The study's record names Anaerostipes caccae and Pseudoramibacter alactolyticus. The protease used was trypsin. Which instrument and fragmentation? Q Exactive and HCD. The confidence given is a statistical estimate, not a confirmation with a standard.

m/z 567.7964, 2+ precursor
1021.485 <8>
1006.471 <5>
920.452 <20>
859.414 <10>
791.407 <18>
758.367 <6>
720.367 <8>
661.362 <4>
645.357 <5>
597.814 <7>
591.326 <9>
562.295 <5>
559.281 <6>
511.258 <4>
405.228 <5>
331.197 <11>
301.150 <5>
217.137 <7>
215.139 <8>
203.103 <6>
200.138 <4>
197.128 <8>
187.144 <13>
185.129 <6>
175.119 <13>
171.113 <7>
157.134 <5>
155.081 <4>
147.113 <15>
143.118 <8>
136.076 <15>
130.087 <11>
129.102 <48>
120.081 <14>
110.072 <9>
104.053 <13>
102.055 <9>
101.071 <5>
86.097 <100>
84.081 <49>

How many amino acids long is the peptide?
A total of 10 residues.

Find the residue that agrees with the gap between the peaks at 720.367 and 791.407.
The gap comes to 71.040. The residue that fits is alanine (A), residue mass 71.037.

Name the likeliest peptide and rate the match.
LTEAESVVMR
Confidence: 99%

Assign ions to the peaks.
86.10  imm. L/I
102.06  imm. E
104.05  imm. M
175.12  y1
187.14  a2
197.13  b2-H2O
215.14  b2
405.23  y3
511.26  y9^2
559.28  precursor-NH3^2
591.33  y5
720.37  y6
791.41  y7
920.45  y8
1021.49  y9